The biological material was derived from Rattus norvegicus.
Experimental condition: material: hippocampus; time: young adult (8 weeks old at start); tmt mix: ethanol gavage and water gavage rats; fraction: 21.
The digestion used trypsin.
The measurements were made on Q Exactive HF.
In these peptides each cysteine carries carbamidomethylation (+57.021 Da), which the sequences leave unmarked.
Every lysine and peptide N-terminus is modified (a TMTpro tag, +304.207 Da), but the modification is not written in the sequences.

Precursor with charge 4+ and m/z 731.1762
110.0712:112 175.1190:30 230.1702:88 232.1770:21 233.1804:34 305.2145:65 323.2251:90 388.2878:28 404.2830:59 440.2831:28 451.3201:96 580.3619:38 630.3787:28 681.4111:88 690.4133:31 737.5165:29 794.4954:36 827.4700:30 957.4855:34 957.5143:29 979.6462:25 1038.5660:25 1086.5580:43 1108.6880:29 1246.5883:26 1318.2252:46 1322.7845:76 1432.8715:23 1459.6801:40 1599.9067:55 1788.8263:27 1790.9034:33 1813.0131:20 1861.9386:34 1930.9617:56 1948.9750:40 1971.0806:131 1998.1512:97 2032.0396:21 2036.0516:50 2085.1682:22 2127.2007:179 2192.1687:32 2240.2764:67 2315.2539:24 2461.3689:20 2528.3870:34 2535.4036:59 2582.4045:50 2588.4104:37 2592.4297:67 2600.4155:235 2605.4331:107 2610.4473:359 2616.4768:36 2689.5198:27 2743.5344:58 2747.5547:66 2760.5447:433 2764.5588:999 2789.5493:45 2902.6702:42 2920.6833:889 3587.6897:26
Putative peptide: KIEEVDKEDEITEK
Chance of being right: 90%
Mods: only the fixed ones | Theoretical neutral mass: 2920.6751 Da | Error: +0.2 ppm | Explained intensity: 10% | Bonds covered: 9 of 13 | Protein: Nucleolar protein 58 (Nop58, Q9QZ86) | Protein positions: 444-457 | Order not shown by the fragments: I2-E3, V5-D6, K7-E8, D9-E10
Ions assigned:
* 305.2145 = whole tag
* 451.3201 = y1
* 580.3619 = y2
* 681.4111 = y3
* 737.5165 = b1
* 794.4954 = y4
* 979.6462 = b3
* 1038.5660 = y6
* 1108.6880 = b4
* 1322.7845 = b6
* 1599.9067 = y8